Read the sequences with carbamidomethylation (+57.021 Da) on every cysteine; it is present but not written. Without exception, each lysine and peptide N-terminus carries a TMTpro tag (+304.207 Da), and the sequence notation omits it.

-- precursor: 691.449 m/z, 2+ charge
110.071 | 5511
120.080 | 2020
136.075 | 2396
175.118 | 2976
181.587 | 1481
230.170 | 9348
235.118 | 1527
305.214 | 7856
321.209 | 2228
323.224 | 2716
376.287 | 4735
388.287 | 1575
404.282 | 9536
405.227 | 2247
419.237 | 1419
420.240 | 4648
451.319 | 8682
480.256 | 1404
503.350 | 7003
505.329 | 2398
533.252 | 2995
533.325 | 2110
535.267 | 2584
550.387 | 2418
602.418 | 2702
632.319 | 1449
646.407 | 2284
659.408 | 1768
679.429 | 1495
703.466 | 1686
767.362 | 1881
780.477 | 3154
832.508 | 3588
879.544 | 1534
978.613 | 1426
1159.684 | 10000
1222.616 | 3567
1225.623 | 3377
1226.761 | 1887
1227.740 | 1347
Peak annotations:
y1 +K 451.32
y2 +V 550.39
y3 +E 679.43
y4 +T 780.48
y5 +V 879.54
y6 +V 978.61
b1 +V 404.28
b2 +V 503.35
b3 +V 602.42
b4 +T 703.47
b5 +E 832.51
a1 376.29
tag ion 305.21
Top candidate: VVVTEVK
Match confidence: very high
Formula: C51[13C]14H114N10[15N]4O17
Theoretical neutral mass: 1380.8837 Da
Share of listed intensity explained: 41%
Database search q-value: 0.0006
Residues the ladder does not order: none

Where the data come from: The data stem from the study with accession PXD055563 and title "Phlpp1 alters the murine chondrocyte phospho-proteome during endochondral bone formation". The sample originates from Mus musculus. Sample conditions: material: chondrocytes; extract: total protein (unenriched); fraction: 10. enzyme=trypsin. MS/MS acquired on Orbitrap Fusion Lumos.